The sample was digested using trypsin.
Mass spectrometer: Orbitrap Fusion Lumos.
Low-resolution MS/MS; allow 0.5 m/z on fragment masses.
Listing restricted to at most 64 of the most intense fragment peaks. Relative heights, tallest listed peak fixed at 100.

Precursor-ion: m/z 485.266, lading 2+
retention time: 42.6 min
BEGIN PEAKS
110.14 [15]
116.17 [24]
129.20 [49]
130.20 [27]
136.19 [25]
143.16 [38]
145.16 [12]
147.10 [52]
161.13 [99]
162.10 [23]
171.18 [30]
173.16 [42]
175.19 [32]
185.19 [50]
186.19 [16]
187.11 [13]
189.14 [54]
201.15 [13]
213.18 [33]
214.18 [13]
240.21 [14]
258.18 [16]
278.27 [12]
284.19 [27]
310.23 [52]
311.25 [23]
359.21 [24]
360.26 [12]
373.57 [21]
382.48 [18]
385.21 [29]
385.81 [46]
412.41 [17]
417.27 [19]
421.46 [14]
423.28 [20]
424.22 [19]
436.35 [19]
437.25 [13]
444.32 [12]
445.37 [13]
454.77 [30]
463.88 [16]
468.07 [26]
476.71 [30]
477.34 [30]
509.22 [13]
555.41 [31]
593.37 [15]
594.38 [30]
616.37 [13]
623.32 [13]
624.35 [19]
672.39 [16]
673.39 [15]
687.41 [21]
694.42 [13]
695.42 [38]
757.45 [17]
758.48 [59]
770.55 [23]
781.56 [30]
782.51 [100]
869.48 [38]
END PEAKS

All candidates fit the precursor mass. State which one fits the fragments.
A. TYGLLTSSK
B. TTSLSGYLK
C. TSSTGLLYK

Answer: C, TSSTGLLYK.

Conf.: 0.99
Fragment ions: 147.10 (y1) | 310.23 (y2) | 423.28 (y3) | 593.37 (y5) | 694.42 (y6) | 781.56 (y7) | 189.14 (b2) | 129.20 (y1-H2O) | 171.18 (b2-H2O) | 258.18 (b3-H2O) | 359.21 (b4-H2O) | 161.13 (a2) | 476.71 (precursor-H2O 2+) | 136.19 (Y immonium)